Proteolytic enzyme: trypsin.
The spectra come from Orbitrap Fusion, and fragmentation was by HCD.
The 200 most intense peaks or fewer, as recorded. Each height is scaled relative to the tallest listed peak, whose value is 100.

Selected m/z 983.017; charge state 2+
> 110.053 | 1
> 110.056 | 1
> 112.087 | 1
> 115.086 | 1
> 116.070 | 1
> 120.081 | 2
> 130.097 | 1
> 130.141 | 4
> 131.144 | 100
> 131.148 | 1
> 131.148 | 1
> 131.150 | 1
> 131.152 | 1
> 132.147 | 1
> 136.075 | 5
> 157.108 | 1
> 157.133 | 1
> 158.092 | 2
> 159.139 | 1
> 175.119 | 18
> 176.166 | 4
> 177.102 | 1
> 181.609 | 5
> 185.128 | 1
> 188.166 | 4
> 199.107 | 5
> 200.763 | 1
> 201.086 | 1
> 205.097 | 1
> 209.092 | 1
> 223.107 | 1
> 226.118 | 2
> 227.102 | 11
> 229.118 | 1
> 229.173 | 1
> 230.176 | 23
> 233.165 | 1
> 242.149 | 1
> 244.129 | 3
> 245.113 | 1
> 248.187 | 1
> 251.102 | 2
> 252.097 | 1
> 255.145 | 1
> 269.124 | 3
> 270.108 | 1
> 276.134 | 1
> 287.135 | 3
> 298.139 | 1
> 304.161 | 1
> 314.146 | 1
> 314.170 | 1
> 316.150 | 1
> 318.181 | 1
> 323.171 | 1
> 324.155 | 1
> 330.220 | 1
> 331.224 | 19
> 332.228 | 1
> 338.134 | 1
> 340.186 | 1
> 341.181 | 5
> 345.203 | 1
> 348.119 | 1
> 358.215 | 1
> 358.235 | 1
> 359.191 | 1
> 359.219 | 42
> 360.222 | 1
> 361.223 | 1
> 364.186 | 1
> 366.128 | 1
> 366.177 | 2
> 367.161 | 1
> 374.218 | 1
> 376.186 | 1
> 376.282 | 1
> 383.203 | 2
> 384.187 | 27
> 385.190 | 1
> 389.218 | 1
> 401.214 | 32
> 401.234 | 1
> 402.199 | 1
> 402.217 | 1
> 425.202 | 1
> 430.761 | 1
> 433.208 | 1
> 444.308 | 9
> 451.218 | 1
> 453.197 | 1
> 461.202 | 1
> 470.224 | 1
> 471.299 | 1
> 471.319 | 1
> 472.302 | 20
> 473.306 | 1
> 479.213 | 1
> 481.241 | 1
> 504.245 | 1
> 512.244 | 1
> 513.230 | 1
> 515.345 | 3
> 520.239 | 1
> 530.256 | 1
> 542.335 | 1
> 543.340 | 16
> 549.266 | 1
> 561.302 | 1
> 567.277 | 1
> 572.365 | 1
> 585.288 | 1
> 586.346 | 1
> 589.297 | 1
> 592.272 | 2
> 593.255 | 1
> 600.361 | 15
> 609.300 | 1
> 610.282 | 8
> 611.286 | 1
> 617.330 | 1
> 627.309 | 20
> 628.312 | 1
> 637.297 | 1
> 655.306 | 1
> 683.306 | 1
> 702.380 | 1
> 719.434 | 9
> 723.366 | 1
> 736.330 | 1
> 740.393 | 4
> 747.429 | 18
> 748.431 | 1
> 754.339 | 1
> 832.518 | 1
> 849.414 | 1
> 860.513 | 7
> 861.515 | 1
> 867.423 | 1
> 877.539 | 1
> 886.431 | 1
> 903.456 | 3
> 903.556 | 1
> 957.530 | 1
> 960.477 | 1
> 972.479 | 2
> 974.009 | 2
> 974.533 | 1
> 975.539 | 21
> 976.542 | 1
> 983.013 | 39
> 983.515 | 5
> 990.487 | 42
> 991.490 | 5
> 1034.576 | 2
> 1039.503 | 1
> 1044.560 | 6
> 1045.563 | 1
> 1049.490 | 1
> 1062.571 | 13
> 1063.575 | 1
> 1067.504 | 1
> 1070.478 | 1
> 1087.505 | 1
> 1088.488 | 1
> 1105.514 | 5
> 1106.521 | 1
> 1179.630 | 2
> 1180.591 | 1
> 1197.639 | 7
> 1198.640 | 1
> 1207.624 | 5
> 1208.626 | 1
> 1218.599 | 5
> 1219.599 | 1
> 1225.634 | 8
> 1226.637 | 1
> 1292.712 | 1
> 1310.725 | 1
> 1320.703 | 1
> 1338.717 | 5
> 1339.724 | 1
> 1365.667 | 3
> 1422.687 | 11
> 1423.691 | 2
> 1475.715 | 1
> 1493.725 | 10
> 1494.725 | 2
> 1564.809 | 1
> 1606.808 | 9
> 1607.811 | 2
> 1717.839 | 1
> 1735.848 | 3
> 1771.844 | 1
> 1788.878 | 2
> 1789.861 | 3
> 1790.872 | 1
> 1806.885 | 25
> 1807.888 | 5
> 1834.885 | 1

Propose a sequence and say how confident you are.
[TMT6plex]-ELAGFLDSYIPEPER 0.99

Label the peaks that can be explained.
112.087: imm R-NH3, 120.081: imm F, 130.141: reporter, 131.144: reporter, 131.148: reporter, 131.148: reporter, 131.150: reporter, 131.152: reporter, 136.075: imm Y, 157.108: y1-H2O, 157.133: int LA-CO, 158.092: y1-NH3, 175.119: y1, 177.102: int GF-CO, 185.128: int LA, 199.107: int PE-CO, 205.097: int GF, 209.092: int PE-H2O, 223.107: int SY-CO, 227.102: int PE, 229.118: int LD, 242.149: int LAG, 251.102: int SY, 276.134: int AGF, 287.135: y2-NH3, 298.139: int LDS-H2O, 304.161: y2, 316.150: int LDS, 318.181: int GFL, 324.155: int PEP, 340.186: int IPE, 348.119: int DSY-H2O, 364.186: int SYI, 366.128: int DSY, 376.186: int FLD, 383.203: y3-H2O, 384.187: y3-NH3, 385.190: y3-NH3 13C, 389.218: int LAGF, 401.214: y3, 402.217: y3 13C, 433.208: int GFLD, 453.197: int PEPE, 479.213: int LDSY, 512.244: y4-H2O, 513.230: y4-NH3, 530.256: y4, 600.361: b4, 609.300: y5-H2O, 610.282: y5-NH3, 611.286: y5-NH3 13C, 627.309: y5, 628.312: y5 13C, 723.366: y6-NH3, 740.393: y6, 747.429: b5, 748.431: b5 13C, 832.518: a6, 860.513: b6, 861.515: b6 13C, 886.431: y7-NH3, 903.456: y7, 957.530: b7-H2O, 972.479: y8-H2O, 974.009: precursor-H2O²⁺, 975.539: b7, 976.542: b7 13C, 983.013: precursor²⁺, 983.515: precursor²⁺ 13C, 990.487: y8, 991.490: y8 13C, 1034.576: a8, 1044.560: b8-H2O, 1045.563: b8-H2O 13C, 1062.571: b8, 1063.575: b8 13C, 1087.505: y9-H2O, 1088.488: y9-NH3, 1105.514: y9, 1106.521: y9 13C, 1197.639: a9, 1198.640: a9 13C, 1207.624: b9-H2O, 1208.626: b9-H2O 13C, 1218.599: y10, 1219.599: y10 13C, 1225.634: b9, 1226.637: b9 13C, 1310.725: a10, 1320.703: b10-H2O, 1338.717: b10, 1339.724: b10 13C, 1365.667: y11, 1422.687: y12, 1423.691: y12 13C, 1475.715: y13-H2O, 1493.725: y13, 1494.725: y13 13C, 1564.809: b12, 1606.808: y14, 1607.811: y14 13C

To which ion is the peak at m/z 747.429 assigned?
Assignment for m/z 747.429: b5, i.e. the first 5 residues (ELAGF), charge 1+.

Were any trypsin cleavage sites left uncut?
There are none.